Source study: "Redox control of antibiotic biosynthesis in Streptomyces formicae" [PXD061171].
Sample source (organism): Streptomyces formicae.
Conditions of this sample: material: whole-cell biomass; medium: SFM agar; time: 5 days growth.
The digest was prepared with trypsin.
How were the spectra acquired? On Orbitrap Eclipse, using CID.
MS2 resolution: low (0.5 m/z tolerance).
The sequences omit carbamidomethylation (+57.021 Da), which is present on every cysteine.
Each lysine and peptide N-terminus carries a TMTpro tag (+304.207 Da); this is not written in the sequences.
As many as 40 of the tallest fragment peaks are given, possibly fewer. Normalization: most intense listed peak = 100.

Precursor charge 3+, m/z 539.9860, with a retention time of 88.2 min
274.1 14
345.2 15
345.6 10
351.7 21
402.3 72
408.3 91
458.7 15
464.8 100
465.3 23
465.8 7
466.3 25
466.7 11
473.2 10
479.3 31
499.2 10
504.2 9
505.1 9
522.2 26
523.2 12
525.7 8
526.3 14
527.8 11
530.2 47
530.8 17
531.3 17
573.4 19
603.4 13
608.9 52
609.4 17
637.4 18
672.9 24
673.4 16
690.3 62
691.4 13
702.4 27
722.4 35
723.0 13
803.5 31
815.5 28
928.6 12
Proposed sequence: LANVLLCGAGAVR (confidence 0.99)
Mods: only the fixed ones
Elemental formula: C64[13C]7H125N19[15N]2O19S
Monoisotopic mass: 1616.9357 Da
Share of listed intensity explained: 70%
Backbone bonds with an ion: 10 of 12
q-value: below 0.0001
Source protein: Beta-carotene ketolase (KY5_7666, A0A291QMH0)
Residues the ladder does not order: L1-N3
Assigned peaks:
- b_6 2+, 464.8
- b_5 2+, 408.3
- y_4, 402.3
- y_7, 690.3
- b_9 2+, 608.9
- y_6, 530.2
- b_12 2+, 722.4
- y_8, 803.5
- b_5, 815.5
- b_4, 702.4
- b_11 2+, 672.9
- b_8 2+, 573.4
- b_10 2+, 637.4
- y_3, 345.2
- y_9 2+, 458.7
- y_2, 274.1
- y_7 13C, 691.4
- b_3, 603.4
- b_6, 928.6
- y_7 2+, 345.6
- y_5, 473.2